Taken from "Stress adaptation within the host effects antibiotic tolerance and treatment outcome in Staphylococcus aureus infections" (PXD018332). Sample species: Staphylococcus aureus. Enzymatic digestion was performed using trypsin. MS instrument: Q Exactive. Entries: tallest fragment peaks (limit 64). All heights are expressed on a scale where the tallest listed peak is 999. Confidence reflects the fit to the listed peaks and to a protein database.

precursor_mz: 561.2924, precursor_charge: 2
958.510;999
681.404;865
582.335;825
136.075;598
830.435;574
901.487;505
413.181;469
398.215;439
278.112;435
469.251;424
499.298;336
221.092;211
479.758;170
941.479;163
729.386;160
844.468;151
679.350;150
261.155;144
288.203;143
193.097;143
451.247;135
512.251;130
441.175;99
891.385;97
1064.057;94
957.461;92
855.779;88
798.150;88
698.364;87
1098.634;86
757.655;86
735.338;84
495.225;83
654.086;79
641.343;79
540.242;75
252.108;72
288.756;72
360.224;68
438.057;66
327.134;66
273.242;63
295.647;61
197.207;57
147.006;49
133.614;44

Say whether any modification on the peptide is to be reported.
No modification to report.

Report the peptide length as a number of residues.
Peptide length = 10 residues.

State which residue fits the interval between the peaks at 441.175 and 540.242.
The gap amounts to 99.067; the matching residue is valine (V) at residue mass 99.068.

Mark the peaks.
ion	m/z
Y immonium	136.075
a2	193.097
b2	221.092
int(HN)	252.108
y2	261.155
b3	278.112
y3	398.215
a4	413.181
b4	441.175
y8++	451.247
y4	469.251
y9++	479.758
a5	512.251
b5	540.242
y5	582.335
y6	681.404
y7	844.468
y8	901.487
y9-NH3	941.479
b9-H2O	957.461
y9	958.510

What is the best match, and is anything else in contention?
YGGYVLAHNK
Conf.: confident, 99%